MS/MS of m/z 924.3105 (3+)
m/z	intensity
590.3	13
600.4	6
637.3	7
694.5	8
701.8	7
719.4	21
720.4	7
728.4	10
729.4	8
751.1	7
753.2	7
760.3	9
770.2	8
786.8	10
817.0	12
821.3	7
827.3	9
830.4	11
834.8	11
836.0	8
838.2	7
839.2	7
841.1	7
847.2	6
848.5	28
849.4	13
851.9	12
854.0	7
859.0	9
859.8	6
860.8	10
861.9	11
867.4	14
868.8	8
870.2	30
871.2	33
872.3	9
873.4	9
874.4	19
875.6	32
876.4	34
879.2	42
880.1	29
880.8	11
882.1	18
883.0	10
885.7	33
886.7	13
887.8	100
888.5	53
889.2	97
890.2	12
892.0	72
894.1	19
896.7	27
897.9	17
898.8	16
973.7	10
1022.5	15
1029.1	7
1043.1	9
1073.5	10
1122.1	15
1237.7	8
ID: AQEAEAQS[Phospho]EDDDEDT[Phospho]EEEQGEEK
Assignment confidence: 0.99
Modifications: phosphorylation on S8 and phosphorylation on T15
Elemental formula: C100H153N27O61P2
Mass error: -2.8 ppm
Cleavages seen: 10 of 22
Taxon: Homo sapiens
Residues whose order the peaks leave open: A1-E5, S8-E9, D14-E16, Q19-K23
Peak annotations:
590.3 y5
600.4 b6
637.3 y10++
701.8 y11++
719.4 y6
720.4 y6 iso1
728.4 b7
817.0 y13++
830.4 y7-H2O
848.5 y7
849.4 y7 iso1
874.4 y14++
892.0 p-H3PO4+++
1022.5 y16++
1122.1 y18++
1237.7 y21-H3PO4++

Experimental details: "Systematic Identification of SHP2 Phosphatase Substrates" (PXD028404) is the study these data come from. Sampled organism(s): Homo sapiens. Sample conditions: strain: HEK293 SHP2 knockout; material: cells; genotype: wild-type SHP2; treatment: EGF; extract: global, PT66 phosphotyrosine antibody and PolyMAC enrichment. The digestion used trypsin. Measured on LTQ Orbitrap Velos (CID). Low-resolution MS/MS; allow 0.5 m/z on fragment masses.